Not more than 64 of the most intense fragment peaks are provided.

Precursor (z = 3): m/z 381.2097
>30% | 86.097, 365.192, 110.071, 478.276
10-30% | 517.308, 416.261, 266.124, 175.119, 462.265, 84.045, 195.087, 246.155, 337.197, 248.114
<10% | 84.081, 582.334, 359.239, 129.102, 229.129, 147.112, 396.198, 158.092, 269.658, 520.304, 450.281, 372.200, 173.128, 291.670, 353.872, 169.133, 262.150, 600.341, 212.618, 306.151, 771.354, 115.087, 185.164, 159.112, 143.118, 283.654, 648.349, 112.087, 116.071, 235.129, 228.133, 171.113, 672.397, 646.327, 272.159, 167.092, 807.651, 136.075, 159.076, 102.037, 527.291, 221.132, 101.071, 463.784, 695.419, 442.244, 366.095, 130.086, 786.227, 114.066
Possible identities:
1. HGAVIM[Oxidation]TGIAR, probability 99%
Theoretical neutral mass: 1140.6074 Da
Explained intensity: 68%
Bonds covered: 9 of 10
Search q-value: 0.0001
From protein: Hemoglobin subunit alpha-B-like (LOC115576217, A0A671UGD7)
Protein positions: 61-71
Organism: Sparus aurata
Neutral mass: 1140.607 Da
Residues the ladder does not order: H1-G2
Peaks accounted for: 86.097 immonium L/I, 110.071 immonium H, 112.087 immonium R-NH3, 143.118 int(AV-CO), 158.092 y1-NH3, 159.076 int(TG), 167.092 a2, 171.113 int(AV), 175.119 y1, 195.087 b2, 228.133 int(GAV), 229.129 y2-NH3, 246.155 y2, 248.114 b3-H2O, 266.124 b3, 272.159 int(TGI), 337.197 a4, 359.239 y3, 365.192 b4, 416.261 y4, 450.281 a5, 478.276 b5, 517.308 y5, 600.341 y6-CH4SO, 646.327 y6-H2O

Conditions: The biological source of the sample is Sparus aurata. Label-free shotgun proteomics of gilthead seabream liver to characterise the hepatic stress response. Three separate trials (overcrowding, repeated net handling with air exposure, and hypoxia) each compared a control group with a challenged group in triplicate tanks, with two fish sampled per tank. Experimental condition: material: liver; trial: overcrowding; time: 54 days. The protein sample was treated with trypsin for digestion. The experiment used Q Exactive as its mass spectrometer.